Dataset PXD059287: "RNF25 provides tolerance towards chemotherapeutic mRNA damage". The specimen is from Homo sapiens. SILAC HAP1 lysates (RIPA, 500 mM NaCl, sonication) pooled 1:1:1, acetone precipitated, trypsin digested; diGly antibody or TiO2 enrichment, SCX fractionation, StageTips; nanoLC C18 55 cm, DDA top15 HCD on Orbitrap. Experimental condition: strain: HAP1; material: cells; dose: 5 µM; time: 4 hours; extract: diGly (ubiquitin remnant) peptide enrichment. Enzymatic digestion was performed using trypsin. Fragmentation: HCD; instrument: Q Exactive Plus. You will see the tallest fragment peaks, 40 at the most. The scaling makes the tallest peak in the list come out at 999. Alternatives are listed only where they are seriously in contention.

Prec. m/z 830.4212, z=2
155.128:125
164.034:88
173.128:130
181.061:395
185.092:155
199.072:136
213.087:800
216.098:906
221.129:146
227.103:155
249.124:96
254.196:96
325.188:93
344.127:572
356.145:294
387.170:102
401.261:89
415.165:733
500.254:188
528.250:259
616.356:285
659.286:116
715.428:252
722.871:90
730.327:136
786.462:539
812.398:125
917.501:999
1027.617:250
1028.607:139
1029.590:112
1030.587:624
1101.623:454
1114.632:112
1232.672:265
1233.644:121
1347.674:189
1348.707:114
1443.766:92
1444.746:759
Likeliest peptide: SQPDMAIMAVNTFVK[+8.0142], firm, 99%
Mods: a heavy SILAC label on K15 | Chemical formula: C66[13C]6H118N16[15N]2O22S2 | Monoisotopic mass: 1658.8251 Da | Precursor mass error: +1.6 ppm | Explained intensity: 75% | Bonds covered: 11 of 14 | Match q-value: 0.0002 | From protein: AP-1 complex subunit beta-1 (AP1B1, Q10567) | Order not shown by the fragments: S1-Q2, P3-D4, N11-T12
Ions assigned: 155.13 is y1; 185.09 is int(PD-CO); 199.07 is b2-NH3; 213.09 is int(PD); 216.10 is b2; 221.13 is int(TF-CO); 249.12 is int(TF); 254.20 is y2; 344.13 is int(PDM); 401.26 is y3; 415.17 is int(PDMA); 528.25 is int(PDMAI); 616.36 is y5; 659.29 is int(PDMAIM); 715.43 is y6; 722.87 is y13++; 786.46 is y7; 917.50 is y8; 1030.59 is y9; 1101.62 is y10; 1232.67 is y11; 1444.75 is y13